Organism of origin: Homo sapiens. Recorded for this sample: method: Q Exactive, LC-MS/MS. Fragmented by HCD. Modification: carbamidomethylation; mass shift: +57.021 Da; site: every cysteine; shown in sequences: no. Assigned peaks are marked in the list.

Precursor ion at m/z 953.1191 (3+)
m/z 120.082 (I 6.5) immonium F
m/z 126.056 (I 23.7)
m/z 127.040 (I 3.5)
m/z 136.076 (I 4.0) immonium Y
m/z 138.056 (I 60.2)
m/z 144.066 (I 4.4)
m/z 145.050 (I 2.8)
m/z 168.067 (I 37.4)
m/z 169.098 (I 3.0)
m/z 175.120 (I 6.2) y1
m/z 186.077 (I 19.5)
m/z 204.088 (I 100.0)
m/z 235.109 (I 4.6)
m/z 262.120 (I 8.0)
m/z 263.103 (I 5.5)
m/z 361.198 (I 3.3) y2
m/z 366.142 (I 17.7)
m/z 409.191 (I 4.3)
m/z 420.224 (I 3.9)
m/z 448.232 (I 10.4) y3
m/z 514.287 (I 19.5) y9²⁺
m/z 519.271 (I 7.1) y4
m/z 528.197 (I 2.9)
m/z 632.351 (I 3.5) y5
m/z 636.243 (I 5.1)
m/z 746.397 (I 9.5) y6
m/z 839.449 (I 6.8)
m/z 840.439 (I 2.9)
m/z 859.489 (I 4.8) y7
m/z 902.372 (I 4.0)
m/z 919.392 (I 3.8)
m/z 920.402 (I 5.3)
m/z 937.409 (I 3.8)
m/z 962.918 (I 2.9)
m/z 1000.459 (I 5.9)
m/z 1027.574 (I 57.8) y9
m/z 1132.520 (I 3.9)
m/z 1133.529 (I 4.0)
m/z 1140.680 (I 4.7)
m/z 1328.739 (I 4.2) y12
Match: [Acetyl]-M[Oxidation]SNSYPRDFVNCSTLPALNLASWR (fairly high, 90%)
PTMs: acetylation on the N-terminus and oxidation on M1 | Precursor error: +1.1 ppm | Intensity explained: 28% | From protein: Myeloperoxidase (MPO, P05164) | Protein's organism: Homo sapiens | Observed mass: 2856.335 Da